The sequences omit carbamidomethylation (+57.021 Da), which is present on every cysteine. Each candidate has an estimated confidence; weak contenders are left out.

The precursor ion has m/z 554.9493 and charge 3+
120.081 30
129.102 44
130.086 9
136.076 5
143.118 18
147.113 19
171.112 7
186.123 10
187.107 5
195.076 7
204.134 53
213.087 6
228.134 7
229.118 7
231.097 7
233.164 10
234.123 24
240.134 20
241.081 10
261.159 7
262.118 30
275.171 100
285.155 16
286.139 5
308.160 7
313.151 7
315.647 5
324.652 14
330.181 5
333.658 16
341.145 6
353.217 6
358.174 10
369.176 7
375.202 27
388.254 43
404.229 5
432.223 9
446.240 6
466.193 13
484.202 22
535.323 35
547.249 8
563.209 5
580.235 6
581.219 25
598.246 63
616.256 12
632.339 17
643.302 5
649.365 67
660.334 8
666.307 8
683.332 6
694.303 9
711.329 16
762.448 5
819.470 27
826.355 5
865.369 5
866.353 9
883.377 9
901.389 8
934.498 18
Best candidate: EEKDNLDGLNFIAGK (confident, 99%)
Mods: none
Calculated monoisotopic mass: 1661.8261 Da
Error: +0.0 ppm
Share of listed intensity explained: 79%
Bonds covered: 10 of 14
From protein: Glucose-6-phosphate isomerase (pgi, A3DBX9)
Neutral mass: 1661.826 Da
Labelled peaks: y1+ (147.113), y2+ (204.134), y3+ (275.171), y4+ (388.254), y5+ (535.323), y6+ (649.365), y7+ (762.448), y8+ (819.470), y9+ (934.498), b5+ (616.256), b8+ (901.389), y1-H2O+ (129.102), y1-NH3+ (130.086), y2-H2O+ (186.123), y2-NH3+ (187.107), y6-NH3+ (632.339), b2-H2O+ (241.081), b3-H2O+ (369.176), b4-H2O+ (484.202), b5-H2O+ (598.246), b6-H2O+ (711.329), b7-H2O+ (826.355), b8-H2O+ (883.377), a2+ (231.097), internal-GL-CO (143.118), internal-GL (171.112), internal-NL (228.134), internal-LD (229.118), internal-FI-CO (233.164), internal-NF-CO (234.123), internal-FI (261.159), internal-NF (262.118), internal-GLN (285.155), internal-LDG (286.139), internal-KDN (358.174), internal-LNF (375.202), internal-GLNF (432.223), internal-NFIA (446.240), imm. F (120.081)

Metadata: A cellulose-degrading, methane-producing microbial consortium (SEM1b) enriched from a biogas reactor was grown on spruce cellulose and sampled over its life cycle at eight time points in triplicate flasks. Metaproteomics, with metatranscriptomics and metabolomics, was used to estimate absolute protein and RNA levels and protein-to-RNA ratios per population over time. Recorded for this sample: organism: SEM1b microbial consortium (Ruminiclostridium thermocellum, Coprothermobacter proteolyticus, Methanothermobacter thermautotrophicus and others); material: cells from culture; medium: spruce cellulose medium; time: 18 h. The digest was prepared with trypsin. Instrument = Q Exactive; fragmentation = HCD.